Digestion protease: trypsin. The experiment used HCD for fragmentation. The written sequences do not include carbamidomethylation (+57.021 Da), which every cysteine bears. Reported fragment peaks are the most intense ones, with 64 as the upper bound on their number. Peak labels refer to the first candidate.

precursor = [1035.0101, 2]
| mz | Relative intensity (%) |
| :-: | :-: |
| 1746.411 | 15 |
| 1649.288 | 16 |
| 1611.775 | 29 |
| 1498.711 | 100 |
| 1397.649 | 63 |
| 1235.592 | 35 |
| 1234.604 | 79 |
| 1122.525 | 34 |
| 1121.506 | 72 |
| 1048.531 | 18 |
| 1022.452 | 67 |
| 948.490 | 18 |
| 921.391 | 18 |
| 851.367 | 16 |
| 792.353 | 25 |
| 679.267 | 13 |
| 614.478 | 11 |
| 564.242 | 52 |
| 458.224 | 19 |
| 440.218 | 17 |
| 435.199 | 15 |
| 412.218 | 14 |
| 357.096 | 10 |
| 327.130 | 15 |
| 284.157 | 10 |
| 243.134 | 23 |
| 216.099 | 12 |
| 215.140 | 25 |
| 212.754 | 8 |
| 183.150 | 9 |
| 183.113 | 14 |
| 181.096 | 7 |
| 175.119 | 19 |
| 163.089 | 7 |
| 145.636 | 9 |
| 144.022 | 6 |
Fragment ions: 175.119 y1+ +R, 435.199 y3+ +ME, 564.242 y4+ +E, 679.267 y5+ +D, 792.353 y6+ +L, 921.391 y7+ +E, 1022.452 y8+ +T, 1121.506 y9+ +V, 1234.604 y10+ +I, 1397.649 y11+ +Y, 1498.711 y12+ +T, 1611.775 y13+ +L, 243.134 b2+ +IE, 458.224 b4+ +NT, 948.490 b8+, 440.218 b4-H2O+, 215.140 a2+
Suggested sequence: IENTLTYIVTELDEMER
Chance of being right: 0.99
Calculated mass: 2068.0034 Da
Intensity explained: 71%
Order not fixed by the main ion series: I1-E2, N3-T4, M15-E16